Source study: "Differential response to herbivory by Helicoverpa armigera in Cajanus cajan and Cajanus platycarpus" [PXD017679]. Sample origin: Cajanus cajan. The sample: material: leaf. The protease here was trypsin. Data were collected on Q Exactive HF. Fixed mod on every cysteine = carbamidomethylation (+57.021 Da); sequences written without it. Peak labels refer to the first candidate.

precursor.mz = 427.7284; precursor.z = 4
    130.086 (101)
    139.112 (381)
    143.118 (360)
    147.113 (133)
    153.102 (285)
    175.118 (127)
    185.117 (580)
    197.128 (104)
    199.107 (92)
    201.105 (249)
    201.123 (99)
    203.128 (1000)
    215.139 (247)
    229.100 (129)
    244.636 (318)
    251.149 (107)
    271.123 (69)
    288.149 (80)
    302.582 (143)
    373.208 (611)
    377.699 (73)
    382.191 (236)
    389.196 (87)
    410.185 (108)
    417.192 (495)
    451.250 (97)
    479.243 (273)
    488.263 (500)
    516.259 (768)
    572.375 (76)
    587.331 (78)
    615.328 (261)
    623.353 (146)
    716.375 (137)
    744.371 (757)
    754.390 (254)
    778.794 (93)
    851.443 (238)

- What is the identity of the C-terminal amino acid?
  That is lysine (K).

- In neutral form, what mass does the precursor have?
  By the relation M = (m/z − 1.00728) × 4, M is 1706.884 Da.

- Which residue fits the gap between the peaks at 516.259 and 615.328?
  The gap equals 99.069 and corresponds to valine (V), which has a residue mass of 99.068.

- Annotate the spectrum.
  b4 at 516.259, b6 at 744.371, y3 at 373.208, a4 at 488.263, b3 at 417.192, internal PMLH at 479.243, b5 at 615.328, y6 at 754.390, internal PM-CO at 201.105, y7 at 851.443, internal MLH at 382.191, y5 at 623.353, a6 at 716.375, y1 at 147.113, internal PM at 229.100, internal LH at 251.149, y1-NH3 at 130.086, a3 at 389.196, b2 at 288.149, a5 at 587.331, y6++ at 377.699, b2-NH3 at 271.123

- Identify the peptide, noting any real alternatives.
  MREVVELPMLHPEK
Reliability: 0.99
Competing matches: none found

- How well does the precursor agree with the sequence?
  The error is -0.2 ppm relative to the theoretical m/z of 427.7285.

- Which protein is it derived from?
  26S protease regulatory subunit 7 (KK1_011306, A0A151TYD2), residues 180 to 193 (other genes whose proteins hold it: 1).